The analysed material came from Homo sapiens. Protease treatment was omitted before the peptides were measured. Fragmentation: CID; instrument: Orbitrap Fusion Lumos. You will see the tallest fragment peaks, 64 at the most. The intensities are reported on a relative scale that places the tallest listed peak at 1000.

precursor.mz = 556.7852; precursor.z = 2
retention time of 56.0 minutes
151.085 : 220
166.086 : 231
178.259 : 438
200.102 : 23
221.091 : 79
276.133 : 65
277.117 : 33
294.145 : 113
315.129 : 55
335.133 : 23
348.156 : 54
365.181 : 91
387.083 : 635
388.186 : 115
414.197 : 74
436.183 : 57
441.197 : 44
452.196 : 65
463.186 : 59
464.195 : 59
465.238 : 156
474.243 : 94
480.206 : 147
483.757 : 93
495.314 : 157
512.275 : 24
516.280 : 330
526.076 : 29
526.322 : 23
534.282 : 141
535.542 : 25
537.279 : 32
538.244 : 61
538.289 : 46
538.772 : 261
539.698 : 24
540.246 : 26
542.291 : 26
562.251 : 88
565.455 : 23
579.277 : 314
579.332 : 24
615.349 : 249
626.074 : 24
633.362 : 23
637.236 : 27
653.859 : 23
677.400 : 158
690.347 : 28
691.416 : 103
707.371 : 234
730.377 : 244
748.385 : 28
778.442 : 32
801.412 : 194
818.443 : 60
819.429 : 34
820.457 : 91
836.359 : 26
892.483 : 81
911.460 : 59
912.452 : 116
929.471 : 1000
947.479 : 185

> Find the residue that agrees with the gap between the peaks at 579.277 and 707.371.
The difference is 128.094, which corresponds to lysine (K), residue mass 128.095.

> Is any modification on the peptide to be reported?
No modification to report.

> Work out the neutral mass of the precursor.
A neutral mass of 1111.556 Da follows from (m/z − 1.00728) × 2.

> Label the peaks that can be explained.
y1 +F = 166.086, y2 +Q = 294.145, y3 +A = 365.181, y4 +D = 480.206, y5 +V = 579.277, y6 +K = 707.371, y7 +L = 820.457, b5 = 633.362, b6 +D = 748.385, b7 +A = 819.429, b8 +Q = 947.479, b8^2+ = 474.243, y2-H2O = 276.133, y2-NH3 = 277.117, y3-NH3 = 348.156, y4-NH3 = 463.186, y5-NH3 = 562.251, y6-NH3 = 690.347, y8-NH3^2+ = 483.757, b3-H2O = 388.186, b4-H2O = 516.280, b5-H2O = 615.349, b6-H2O = 730.377, b7-H2O = 801.412, b8-H2O = 929.471, b8-H2O^2+ = 465.238, int. AQ = 200.102, int. DAQ = 315.129, int. VDAQ = 414.197

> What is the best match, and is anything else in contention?
EYLKVDAQF [0.99]

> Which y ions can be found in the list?
y1, y2, y3, y4, y5, y6 and y7.

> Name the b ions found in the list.
b5, b6, b7 and b8.